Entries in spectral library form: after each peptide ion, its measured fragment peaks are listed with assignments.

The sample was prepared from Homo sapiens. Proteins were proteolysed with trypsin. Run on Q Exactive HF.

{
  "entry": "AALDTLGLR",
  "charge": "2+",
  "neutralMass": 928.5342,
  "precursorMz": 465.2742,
  "peakList": [
  {"peak_mz": 674.389, "I": 999, "annotation": "y(6)"},
  {"peak_mz": 559.357, "I": 492, "annotation": "y(5)"},
  {"peak_mz": 115.086, "I": 487, "annotation": "a(2)"},
  {"peak_mz": 787.452, "I": 457},
  {"peak_mz": 157.133, "I": 360},
  {"peak_mz": 143.082, "I": 340, "annotation": "b(2)"},
  {"peak_mz": 120.081, "I": 309},
  {"peak_mz": 227.365, "I": 295},
  {"peak_mz": 345.226, "I": 260, "annotation": "y(3)"},
  {"peak_mz": 175.119, "I": 252, "annotation": "y(1)"},
  {"peak_mz": 528.558, "I": 240},
  {"peak_mz": 253.296, "I": 239},
  {"peak_mz": 156.262, "I": 235},
  {"peak_mz": 159.091, "I": 227},
  {"peak_mz": 574.194, "I": 224},
  {"peak_mz": 618.619, "I": 214},
  {"peak_mz": 112.669, "I": 212},
  {"peak_mz": 149.766, "I": 197}
]
}
ID confidence: secure, 98%

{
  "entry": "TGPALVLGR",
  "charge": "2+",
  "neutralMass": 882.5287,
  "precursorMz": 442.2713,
  "peakList": [
  {"peak_mz": 557.378, "I": 999, "annotation": "y(5)"},
  {"peak_mz": 628.410, "I": 750, "annotation": "y(6)"},
  {"peak_mz": 345.224, "I": 541, "annotation": "y(3)"},
  {"peak_mz": 147.113, "I": 539},
  {"peak_mz": 444.296, "I": 520, "annotation": "y(4)"},
  {"peak_mz": 363.239, "I": 487, "annotation": "y(7)++"},
  {"peak_mz": 175.119, "I": 436, "annotation": "y(1)"},
  {"peak_mz": 141.102, "I": 422, "annotation": "int(PA-CO)"},
  {"peak_mz": 725.469, "I": 419, "annotation": "y(7)"},
  {"peak_mz": 169.096, "I": 391, "annotation": "int(PA)"},
  {"peak_mz": 514.850, "I": 287},
  {"peak_mz": 845.420, "I": 280},
  {"peak_mz": 276.206, "I": 275},
  {"peak_mz": 243.782, "I": 264},
  {"peak_mz": 578.780, "I": 250}
]
}
ID confidence: secure, 99%